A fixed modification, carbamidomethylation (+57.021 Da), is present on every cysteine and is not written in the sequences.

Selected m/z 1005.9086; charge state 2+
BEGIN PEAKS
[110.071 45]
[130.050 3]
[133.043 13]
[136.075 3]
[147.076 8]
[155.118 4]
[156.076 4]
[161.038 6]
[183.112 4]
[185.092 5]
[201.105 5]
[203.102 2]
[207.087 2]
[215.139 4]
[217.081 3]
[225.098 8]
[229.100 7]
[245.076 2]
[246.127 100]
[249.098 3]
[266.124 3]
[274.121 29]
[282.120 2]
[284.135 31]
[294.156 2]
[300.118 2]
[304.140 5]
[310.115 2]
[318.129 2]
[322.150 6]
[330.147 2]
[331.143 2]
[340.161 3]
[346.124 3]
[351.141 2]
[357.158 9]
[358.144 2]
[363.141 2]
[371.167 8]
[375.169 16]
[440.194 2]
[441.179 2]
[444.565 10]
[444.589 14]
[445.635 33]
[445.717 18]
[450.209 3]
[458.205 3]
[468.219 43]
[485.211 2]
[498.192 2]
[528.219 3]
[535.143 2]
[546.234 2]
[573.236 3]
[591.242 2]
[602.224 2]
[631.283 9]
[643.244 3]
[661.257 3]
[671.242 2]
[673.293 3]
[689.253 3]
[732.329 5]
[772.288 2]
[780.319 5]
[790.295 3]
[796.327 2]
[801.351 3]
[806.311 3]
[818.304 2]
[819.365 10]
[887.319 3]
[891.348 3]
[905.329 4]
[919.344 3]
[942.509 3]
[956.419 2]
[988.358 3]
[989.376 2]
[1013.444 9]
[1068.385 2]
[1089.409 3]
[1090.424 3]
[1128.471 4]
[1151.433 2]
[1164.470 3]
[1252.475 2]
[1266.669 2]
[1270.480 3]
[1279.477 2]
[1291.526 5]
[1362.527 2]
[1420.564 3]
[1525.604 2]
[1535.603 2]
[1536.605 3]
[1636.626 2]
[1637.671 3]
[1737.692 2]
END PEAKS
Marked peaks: 110.071 immonium H | 130.050 y1-NH3+ | 133.043 a1+ | 136.075 immonium Y | 147.076 y1+ | 185.092 internal-PS | 203.102 internal-TT | 207.087 internal-HS-H2O | 215.139 internal-LT | 217.081 internal-TD | 225.098 internal-HS | 245.076 internal-DE | 246.127 a2+ | 266.124 y2-H2O+ | 274.121 b2+ | 282.120 internal-GHS | 284.135 y2+ | 300.118 internal-TTD-H2O | 304.140 internal-PSH-H2O | 310.115 internal-DGH | 318.129 internal-TTD | 322.150 internal-PSH | 346.124 internal-TDE | 357.158 b3-H2O+ | 371.167 y3+ | 375.169 b3+ | 450.209 y4-H2O+ | 458.205 b4-H2O+ | 468.219 y4+ | 485.211 internal-YPSH | 573.236 b5-H2O+ | 591.242 b5+ | 631.283 y5+ | 732.329 y6+ | 801.351 y7-H2O+ | 819.365 y7+ | 956.419 y8+ | 1013.444 y9+ | 1128.471 y10+ | 1279.477 b11+ | 1291.526 y11+ | 1362.527 b12-H2O+ | 1420.564 y12+ | 1535.603 y13+ | 1536.605 y13+ M+1 | 1737.692 y15+
First choice: CLTTDEYDGHSTYPSHQ - 99%
Mods: only the fixed ones; Monoisotopic mass: 2009.8061 Da; Precursor mass error: -1.7 ppm; Share of listed intensity explained: 67%; Bonds covered: 15 of 16; Species: Homo sapiens; Observed mass: 2009.803 Da

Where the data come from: The specimen is from Homo sapiens. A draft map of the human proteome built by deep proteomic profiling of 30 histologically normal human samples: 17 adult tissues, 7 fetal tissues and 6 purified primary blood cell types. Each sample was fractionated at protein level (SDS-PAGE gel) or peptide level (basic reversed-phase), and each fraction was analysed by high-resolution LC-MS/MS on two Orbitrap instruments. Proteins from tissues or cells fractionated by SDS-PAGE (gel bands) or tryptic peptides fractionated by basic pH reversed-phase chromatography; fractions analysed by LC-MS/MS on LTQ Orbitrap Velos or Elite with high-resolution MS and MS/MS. The data were collected using HCD fragmentation.